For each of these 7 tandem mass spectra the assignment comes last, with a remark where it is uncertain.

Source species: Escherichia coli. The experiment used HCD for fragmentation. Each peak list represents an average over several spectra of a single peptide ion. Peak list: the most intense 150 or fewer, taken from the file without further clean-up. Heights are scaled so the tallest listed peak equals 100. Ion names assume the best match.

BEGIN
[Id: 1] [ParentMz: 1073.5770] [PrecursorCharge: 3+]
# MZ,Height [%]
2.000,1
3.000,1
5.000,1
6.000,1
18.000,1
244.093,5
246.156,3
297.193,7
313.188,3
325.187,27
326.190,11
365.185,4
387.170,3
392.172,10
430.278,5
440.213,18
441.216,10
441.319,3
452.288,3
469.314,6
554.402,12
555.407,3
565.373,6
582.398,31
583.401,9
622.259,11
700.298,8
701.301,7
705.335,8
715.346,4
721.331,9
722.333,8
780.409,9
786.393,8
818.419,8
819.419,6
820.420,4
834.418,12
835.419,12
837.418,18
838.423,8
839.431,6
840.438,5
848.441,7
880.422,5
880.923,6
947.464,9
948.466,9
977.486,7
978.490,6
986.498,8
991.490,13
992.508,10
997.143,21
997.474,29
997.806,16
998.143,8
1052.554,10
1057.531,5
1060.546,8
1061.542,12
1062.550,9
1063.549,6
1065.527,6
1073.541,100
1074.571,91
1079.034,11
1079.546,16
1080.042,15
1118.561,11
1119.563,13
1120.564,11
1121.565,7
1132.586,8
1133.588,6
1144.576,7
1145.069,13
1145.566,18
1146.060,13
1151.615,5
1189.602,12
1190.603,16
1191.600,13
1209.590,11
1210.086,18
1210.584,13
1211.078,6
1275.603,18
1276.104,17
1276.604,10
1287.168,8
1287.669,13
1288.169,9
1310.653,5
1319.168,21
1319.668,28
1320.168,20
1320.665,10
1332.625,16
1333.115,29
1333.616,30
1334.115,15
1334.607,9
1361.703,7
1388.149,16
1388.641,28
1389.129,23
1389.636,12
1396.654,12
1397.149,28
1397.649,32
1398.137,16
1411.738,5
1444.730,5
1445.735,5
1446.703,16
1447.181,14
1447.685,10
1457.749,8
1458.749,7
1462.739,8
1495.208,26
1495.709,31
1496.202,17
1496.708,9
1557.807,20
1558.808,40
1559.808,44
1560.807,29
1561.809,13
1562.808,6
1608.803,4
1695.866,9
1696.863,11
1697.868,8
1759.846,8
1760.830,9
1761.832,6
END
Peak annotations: y3 +M(+15.99)AK 365.185, y7 837.418, y9 +SK 1052.554, y10 +V 1151.615, y24²⁺ 1319.168, b4 469.314, b5 +I 582.398, y13-CH4SO 1444.730, y24-CH4SO²⁺ 1287.168, y24-NH3²⁺ 1310.653, b4-NH3 452.288, b5-NH3 565.373, a4 441.319, a5 554.402, a5 M+1 555.407, b5 M+1 583.401, y7 M+1 838.423, y7 M+2 839.431, y7 M+3 840.438, y24-CH4SO²⁺ M+1 1287.669, y24-CH4SO²⁺ M+2 1288.169, y24²⁺ M+1 1319.668, y24²⁺ M+2 1320.168, y24²⁺ M+3 1320.665, y13-CH4SO M+1 1445.735
Sequences that fit:
1. KLNLIPSMASIQTTLVNNEVSKPLFDM(+15.99)AK - about even

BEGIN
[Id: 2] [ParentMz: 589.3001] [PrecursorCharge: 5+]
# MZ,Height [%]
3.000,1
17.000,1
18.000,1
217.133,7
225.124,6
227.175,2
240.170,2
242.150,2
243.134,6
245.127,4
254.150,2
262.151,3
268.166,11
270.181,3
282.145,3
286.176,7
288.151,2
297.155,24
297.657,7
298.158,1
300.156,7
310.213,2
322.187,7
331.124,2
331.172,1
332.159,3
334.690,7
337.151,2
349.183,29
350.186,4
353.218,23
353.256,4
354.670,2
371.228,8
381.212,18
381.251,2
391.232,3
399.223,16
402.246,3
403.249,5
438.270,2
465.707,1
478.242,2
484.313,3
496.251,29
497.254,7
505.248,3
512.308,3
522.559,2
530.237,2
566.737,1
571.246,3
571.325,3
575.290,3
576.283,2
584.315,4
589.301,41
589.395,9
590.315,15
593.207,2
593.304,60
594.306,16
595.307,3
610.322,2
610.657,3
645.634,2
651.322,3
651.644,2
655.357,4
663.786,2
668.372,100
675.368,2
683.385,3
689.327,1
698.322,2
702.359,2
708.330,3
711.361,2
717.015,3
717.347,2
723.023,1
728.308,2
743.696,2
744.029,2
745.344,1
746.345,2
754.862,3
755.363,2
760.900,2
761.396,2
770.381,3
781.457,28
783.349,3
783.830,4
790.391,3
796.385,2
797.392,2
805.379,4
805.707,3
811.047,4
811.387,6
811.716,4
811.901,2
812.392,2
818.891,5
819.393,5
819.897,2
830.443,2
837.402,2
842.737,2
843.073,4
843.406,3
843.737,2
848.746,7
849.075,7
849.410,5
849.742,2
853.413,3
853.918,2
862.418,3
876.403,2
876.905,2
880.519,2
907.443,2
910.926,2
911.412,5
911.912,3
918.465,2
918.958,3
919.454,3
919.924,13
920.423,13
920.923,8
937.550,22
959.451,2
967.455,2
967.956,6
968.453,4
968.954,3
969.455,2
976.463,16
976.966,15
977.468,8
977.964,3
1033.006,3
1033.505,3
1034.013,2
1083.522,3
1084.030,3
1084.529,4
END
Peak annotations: y2 +SR 262.151, y3 +S 349.183, y4 +F 496.251, y5 +P 593.304, y5²⁺ 297.155, y6 +D 708.330, y6²⁺ 354.670, y19³⁺ 743.696, y21³⁺ +SD 811.047, y22³⁺ +L 848.746, b3 +LAT 286.176, y2-NH3 245.127, y3-H2O 331.172, y3-NH3 332.159, y4-H2O 478.242, y5-H2O²⁺ 288.151, b3-H2O 268.166, b4-H2O 381.251, parent⁵⁺ 589.301, int(TND) 331.124, y5²⁺ M+1 297.657, y5²⁺ M+2 298.158, y3 M+1 350.186, y4 M+1 497.254, y5 M+1 594.306, y5 M+2 595.307, y19³⁺ M+1 744.029, y21³⁺ M+1 811.387, y21³⁺ M+2 811.716, y22³⁺ M+1 849.075, y22³⁺ M+2 849.410, y22³⁺ M+3 849.742
Sequences that fit:
1. LATLLSDASRDNNHRELLTNDPFSSR - highly likely

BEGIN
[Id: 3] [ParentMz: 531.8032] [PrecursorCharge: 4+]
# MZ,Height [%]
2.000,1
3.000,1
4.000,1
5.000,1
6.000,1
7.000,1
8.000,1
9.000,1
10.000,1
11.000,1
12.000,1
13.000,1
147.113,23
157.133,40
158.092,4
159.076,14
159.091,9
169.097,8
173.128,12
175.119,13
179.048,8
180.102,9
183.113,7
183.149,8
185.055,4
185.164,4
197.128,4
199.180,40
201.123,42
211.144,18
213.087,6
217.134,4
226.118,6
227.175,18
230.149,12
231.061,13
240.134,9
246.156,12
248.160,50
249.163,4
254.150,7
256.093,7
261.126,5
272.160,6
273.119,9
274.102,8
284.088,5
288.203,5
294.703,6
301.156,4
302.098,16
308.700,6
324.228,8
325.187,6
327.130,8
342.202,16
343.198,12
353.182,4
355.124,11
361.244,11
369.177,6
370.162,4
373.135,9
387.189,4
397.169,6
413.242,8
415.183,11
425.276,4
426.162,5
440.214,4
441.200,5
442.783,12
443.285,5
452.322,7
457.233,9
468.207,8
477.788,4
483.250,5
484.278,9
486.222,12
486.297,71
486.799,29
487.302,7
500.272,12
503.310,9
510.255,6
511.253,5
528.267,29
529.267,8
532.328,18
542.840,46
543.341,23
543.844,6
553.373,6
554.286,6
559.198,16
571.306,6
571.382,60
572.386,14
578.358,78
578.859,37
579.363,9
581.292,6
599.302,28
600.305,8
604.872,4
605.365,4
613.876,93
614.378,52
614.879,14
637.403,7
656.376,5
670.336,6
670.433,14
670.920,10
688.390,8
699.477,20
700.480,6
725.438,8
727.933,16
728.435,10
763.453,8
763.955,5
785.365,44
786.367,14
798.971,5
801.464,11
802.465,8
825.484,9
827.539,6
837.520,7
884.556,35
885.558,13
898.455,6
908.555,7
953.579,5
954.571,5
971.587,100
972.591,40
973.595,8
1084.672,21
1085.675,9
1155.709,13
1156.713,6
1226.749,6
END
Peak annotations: y1 +K 147.113, y2 +T 248.160, y3 +I 361.244, y5 +PL 571.382, y6 +K 699.477, y7 +Q 827.539, y8 +G 884.556, y8²⁺ 442.783, y9 +S 971.587, y9²⁺ 486.297, y10 +I 1084.672, y10²⁺ 542.840, y11 +A 1155.709, y11²⁺ 578.358, y12 +A 1226.749, y12²⁺ 613.876, y14²⁺ +DL 727.933, y15²⁺ +A 763.453, y16²⁺ +A 798.971, b2 +LL 227.175, b3 +D 342.202, b4 +N(+0.98) 457.233, b5 +A 528.267, b6 +A 599.302, b7 +A 670.336, b8 +D 785.365, b9 +L 898.455, y2-H2O 230.149, y5-H2O 553.373, y9-H2O 953.579, y9-NH3 954.571, y9-NH3²⁺ 477.788, y12-H2O²⁺ 604.872, y12-NH3²⁺ 605.365, y17-H2O²⁺ 825.484, b5-H2O 510.255, b6-H2O 581.292, a2 199.180, a5 500.272, a6 571.306, int(IS-CO) 173.128, int(IS-H2O) 183.113, int(PL-CO) 183.149, int(IS) 201.123, int(PL) 211.144, int(DN(+0.98)) 231.061, int(AIS-H2O) 254.150, int(AIS) 272.160, int(SGQ) 273.119, int(DN(+0.98)A) 302.098, int(PLI) 324.228, int(AAIS) 343.198, int(DN(+0.98)AA) 373.135, int(LDN(+0.98)A) 415.183, int(PLIT) 425.276, int(KPLI) 452.322, y2 M+1 249.163, y8²⁺ M+1 443.285, y9²⁺ M+1 486.799, y9²⁺ M+2 487.302, b5 M+1 529.267, y10²⁺ M+1 543.341, y10²⁺ M+2 543.844, y5 M+1 572.386, y11²⁺ M+1 578.859, y11²⁺ M+2 579.363, b6 M+1 600.305, y12²⁺ M+1 614.378, y12²⁺ M+2 614.879, y6 M+1 700.480, y14²⁺ M+1 728.435, y15²⁺ M+1 763.955, b8 M+1 786.367, y8 M+1 885.558, y9 M+1 972.591, y9 M+2 973.595, y10 M+1 1085.675, y11 M+1 1156.713
Sequences that fit:
1. LLDN(+0.98)AAADLAAISGQKPLITK - almost certain

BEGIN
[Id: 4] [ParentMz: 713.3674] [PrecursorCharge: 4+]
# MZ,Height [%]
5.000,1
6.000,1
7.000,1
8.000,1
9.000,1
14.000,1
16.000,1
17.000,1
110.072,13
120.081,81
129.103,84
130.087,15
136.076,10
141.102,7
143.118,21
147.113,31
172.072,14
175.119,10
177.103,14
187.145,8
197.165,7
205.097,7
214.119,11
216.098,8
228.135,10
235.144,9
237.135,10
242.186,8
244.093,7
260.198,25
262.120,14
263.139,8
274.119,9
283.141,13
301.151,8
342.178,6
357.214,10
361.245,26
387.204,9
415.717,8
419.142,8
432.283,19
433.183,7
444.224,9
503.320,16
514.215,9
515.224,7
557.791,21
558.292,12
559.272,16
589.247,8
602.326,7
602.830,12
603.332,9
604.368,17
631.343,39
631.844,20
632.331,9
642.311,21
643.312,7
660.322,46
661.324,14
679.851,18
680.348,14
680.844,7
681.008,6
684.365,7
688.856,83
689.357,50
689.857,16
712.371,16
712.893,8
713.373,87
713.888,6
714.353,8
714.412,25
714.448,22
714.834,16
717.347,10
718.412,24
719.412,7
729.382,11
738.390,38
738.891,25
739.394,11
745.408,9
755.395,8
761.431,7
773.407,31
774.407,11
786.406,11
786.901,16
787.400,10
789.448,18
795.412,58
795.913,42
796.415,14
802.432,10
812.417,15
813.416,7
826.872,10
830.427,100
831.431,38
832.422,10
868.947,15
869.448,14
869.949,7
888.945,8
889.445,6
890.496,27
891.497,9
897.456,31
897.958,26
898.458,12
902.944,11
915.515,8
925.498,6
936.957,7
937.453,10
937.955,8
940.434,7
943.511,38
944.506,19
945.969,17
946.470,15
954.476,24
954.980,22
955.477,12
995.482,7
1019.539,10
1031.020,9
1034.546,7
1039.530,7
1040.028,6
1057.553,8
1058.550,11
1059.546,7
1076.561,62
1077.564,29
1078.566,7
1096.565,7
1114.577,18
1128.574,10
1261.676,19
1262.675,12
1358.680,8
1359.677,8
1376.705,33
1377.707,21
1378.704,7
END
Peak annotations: y1 +K 147.113, y2 +L 260.198, y3 +T 361.245, y4 +A 432.283, y5 +A 503.320, y6 +T 604.368, y7 +N 718.412, y8 +A 789.448, y9 +T 890.496, y10 +E 1019.539, y11 +G 1076.561, y12²⁺ +K 602.830, y14 +N(+0.98)G 1376.705, y14²⁺ 688.856, y15²⁺ +V 738.390, y17²⁺ +FN 868.947, y18²⁺ +G 897.456, y19²⁺ +N 954.476, y21²⁺ +GL 1039.530, b2 +KI 242.186, b3 +D 357.214, b5 +SD 559.272, b6 +T 660.322, b7 +L 773.407, b7²⁺ 387.204, b8 +G 830.427, b8²⁺ 415.717, b9 +L 943.511, b10 +N 1057.553, b11 +G 1114.577, b11²⁺ 557.791, y1-H2O 129.103, y1-NH3 130.087, y11-H2O 1058.550, y18-NH3²⁺ 888.945, y19-NH3²⁺ 945.969, y21-NH3²⁺ 1031.020, b6-H2O 642.311, b7-H2O 755.395, b8-H2O 812.417, b9-H2O 925.498, b11-H2O 1096.565, a6 632.331, a7 745.408, a8 802.432, a9 915.515, parent⁴⁺ 713.373, int(NG) 172.072, int(GF-CO) 177.103, int(GF) 205.097, int(NV) 214.119, int(NT) 216.098, int(LN) 228.135, int(FN) 262.120, int(N(+0.98)GK) 301.151, int(GLNG) 342.178, int(DSDT) 419.142, int(NGFN) 433.183, imm(F) 120.081, b11²⁺ M+1 558.292, y12²⁺ M+1 603.332, b6-H2O M+1 643.312, b6 M+1 661.324, y14²⁺ M+1 689.357, y14²⁺ M+2 689.857, y7 M+1 719.412, y15²⁺ M+1 738.891, y15²⁺ M+2 739.394, b7 M+1 774.407, b8-H2O M+1 813.416, b8 M+1 831.431, b8 M+2 832.422, y17²⁺ M+1 869.448, y17²⁺ M+2 869.949, y18-NH3²⁺ M+1 889.445, y9 M+1 891.497, y18²⁺ M+1 897.958, y18²⁺ M+2 898.458, b9 M+1 944.506, y19-NH3²⁺ M+1 946.470, y19²⁺ M+1 954.980, y19²⁺ M+2 955.477, y21²⁺ M+1 1040.028, y11-H2O M+1 1059.546, y11 M+1 1077.564, y11 M+2 1078.566, y14 M+1 1377.707, y14 M+2 1378.704
Sequences that fit:
1. KIDSDTLGLNGFNVN(+0.98)GKGETANTAATLK - almost certain

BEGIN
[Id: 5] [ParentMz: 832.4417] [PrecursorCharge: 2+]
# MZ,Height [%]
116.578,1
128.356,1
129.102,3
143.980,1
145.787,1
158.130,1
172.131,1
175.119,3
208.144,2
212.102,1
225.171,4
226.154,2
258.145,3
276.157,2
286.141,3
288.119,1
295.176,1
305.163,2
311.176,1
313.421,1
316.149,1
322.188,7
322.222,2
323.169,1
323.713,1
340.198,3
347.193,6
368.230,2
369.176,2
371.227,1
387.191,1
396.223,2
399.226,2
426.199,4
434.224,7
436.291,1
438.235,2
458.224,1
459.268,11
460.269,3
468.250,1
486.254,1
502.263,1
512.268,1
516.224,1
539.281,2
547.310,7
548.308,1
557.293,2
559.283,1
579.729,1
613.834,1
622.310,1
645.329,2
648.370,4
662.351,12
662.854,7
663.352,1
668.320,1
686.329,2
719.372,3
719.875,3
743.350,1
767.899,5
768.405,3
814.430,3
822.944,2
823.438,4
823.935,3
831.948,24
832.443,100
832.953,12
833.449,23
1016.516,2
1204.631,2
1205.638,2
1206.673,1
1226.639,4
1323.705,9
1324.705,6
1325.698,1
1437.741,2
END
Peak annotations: y1 +R 175.119, y4 +NGL 459.268, y6 +AD 645.329, y9 +KNE 1016.516, y11 +PI 1226.639, y11²⁺ 613.834, y12 +P 1323.705, y12²⁺ 662.351, y13²⁺ +N(+0.98) 719.875, b2 +KP 226.154, b4 +N(+0.98)P 438.235, b6 +PI 648.370, b2-H2O 208.144, b3-H2O 323.169, parent-H2O²⁺ 823.438, parent²⁺ 832.443, int(PPIK) 436.291, y4 M+1 460.269, y12²⁺ M+1 662.854, y12²⁺ M+2 663.352, parent-H2O²⁺ M+1 823.935, parent²⁺ M+1 832.953, parent²⁺ M+2 833.449, y12 M+1 1324.705, y12 M+2 1325.698
Sequences that fit:
1. KPN(+0.98)PPIKNEADNGLR - almost certain

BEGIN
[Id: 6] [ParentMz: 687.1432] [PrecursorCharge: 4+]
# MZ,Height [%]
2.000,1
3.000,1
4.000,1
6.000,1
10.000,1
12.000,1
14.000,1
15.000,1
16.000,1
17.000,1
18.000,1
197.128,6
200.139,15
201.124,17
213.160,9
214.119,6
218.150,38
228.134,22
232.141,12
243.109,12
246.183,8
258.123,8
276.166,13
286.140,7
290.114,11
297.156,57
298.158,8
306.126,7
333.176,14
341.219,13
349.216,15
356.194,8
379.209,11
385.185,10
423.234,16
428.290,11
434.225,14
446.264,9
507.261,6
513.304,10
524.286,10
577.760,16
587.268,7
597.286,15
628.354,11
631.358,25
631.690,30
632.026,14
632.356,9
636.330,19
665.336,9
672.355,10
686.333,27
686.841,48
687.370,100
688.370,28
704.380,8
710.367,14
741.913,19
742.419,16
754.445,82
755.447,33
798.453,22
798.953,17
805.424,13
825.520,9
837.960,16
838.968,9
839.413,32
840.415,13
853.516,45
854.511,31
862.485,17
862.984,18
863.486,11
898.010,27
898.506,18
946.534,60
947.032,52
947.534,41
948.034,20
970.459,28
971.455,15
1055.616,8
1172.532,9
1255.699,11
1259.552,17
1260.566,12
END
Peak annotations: y2 +AK 218.150, y3 +D 333.176, y4 +L 446.264, y6 +PE 672.355, y9 +VRK 1055.616, y11 +AE 1255.699, y11²⁺ 628.354, b5 513.304, b7²⁺ +IA 349.216, b8 +G 754.445, b9 +V 853.516, y2-H2O 200.139, y2-NH3 201.124, a9 825.520, int(AGV) 228.134, int(VAD) 286.140, int(PAQ) 297.156, int(IAGV) 341.219, int(PAQ) M+1 298.158, b8 M+1 755.447, b9 M+1 854.511
Sequences that fit:
1. KVVADIAGVPAQIN(+0.98)IAEVRKPELDAK - more likely than not
2. KVVADIAGVPAQ(+0.98)INIAEVRKPELDAK - less likely

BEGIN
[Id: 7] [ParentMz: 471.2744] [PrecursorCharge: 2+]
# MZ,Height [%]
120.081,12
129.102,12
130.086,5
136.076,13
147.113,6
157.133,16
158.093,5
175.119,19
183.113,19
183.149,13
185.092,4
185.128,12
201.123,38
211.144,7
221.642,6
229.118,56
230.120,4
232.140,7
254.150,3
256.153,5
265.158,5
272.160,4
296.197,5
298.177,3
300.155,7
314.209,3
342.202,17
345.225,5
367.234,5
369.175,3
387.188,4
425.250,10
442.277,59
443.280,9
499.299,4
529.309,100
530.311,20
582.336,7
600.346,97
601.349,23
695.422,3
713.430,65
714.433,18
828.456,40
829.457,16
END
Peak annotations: y1 +R 175.119, y2 +G 232.140, y3 +I 345.225, y4 +P 442.277, y4²⁺ 221.642, y5 +S 529.309, y5²⁺ 265.158, y6 +A 600.346, y7 +L 713.430, y8 +D 828.456, b2 +LD 229.118, b3 +L 342.202, y1-NH3 158.093, y4-NH3 425.250, y5-H2O²⁺ 256.153, y6-H2O 582.336, y7-H2O 695.422, a2 201.123, a3 314.209, int(LA-CO) 157.133, int(PI-CO) 183.149, int(SP) 185.092, int(LA) 185.128, int(PI) 211.144, int(LAS-H2O) 254.150, int(LAS) 272.160, int(SPI) 298.177, int(DLA) 300.155, int(DLAS) 387.188, b2 M+1 230.120, y4 M+1 443.280, y5 M+1 530.311, y6 M+1 601.349, y7 M+1 714.433, y8 M+1 829.457
Sequences that fit:
1. LDLASPIGR - almost certain